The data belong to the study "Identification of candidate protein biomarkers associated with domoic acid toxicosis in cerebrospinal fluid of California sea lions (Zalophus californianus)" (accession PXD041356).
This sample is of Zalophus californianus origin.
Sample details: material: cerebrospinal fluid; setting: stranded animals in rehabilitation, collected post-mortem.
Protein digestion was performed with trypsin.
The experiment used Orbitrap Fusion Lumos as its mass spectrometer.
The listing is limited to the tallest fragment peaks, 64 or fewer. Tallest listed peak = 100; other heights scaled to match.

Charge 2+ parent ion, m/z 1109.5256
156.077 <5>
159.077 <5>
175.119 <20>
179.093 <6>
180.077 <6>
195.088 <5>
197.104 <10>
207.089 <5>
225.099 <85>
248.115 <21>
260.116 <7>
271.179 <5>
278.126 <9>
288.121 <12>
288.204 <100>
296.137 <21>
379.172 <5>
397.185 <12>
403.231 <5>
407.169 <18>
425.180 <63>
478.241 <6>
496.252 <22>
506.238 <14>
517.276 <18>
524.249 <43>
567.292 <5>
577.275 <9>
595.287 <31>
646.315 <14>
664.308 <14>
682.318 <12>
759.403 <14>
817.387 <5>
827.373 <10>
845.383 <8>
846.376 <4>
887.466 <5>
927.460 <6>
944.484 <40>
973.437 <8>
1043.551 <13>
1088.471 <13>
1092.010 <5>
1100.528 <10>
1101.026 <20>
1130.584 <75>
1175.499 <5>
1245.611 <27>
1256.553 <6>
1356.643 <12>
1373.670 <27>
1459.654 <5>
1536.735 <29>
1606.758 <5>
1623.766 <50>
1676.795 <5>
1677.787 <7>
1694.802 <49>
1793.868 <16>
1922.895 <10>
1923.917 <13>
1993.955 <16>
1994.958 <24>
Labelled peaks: 175.119 y1 +R, 288.204 y2 +L, 403.231 y3 +D, 517.276 y4 +N, 646.315 y5 +E, 759.403 y6 +L, 887.466 y7 +Q, 944.484 y8 +G, 1043.551 y9 +V, 1130.584 y10 +S, 1245.611 y11 +D, 1373.670 y12 +Q, 1536.735 y13 +Y, 1623.766 y14 +S, 1694.802 y15 +A, 1793.868 y16 +V, 1993.955 y18 +AE, 225.099 b2 +HS, 296.137 b3 +A, 425.180 b4 +E, 524.249 b5 +V, 595.287 b6 +A, 682.318 b7 +S, 845.383 b8 +Y, 973.437 b9 +Q, 1088.471 b10 +D, 1175.499 b11 +S, 1459.654 b14 +VGQ, 271.179 y2-17, 927.460 y8-17, 1356.643 y12-17, 1676.795 y15-18, 1677.787 y15-17, 207.089 b2-18, 278.126 b3-18, 407.169 b4-18, 506.238 b5-18, 577.275 b6-18, 664.308 b7-18, 827.373 b8-18, 1256.553 b12-18, 197.104 a2, 397.185 a4, 496.252 a5, 567.292 a6, 817.387 a8, 1100.528 p-18^2, 159.077 int(SA), 288.121 int(SAE), 1101.026 p-18^2 isotope, 1994.958 y18 isotope
Call: HSAEVASYQDSVGQLENDLR
ID confidence: 99%
Modified residues: none | Monoisotopic mass: 2217.0298 Da | Precursor mass error: +3.1 ppm | Bond coverage: 18 of 19 | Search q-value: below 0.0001 | Protein: Alpha-internexin (INA, A0A6J2CZA5) | Protein positions: 347-366 | Precursor neutral mass: 2217.037 Da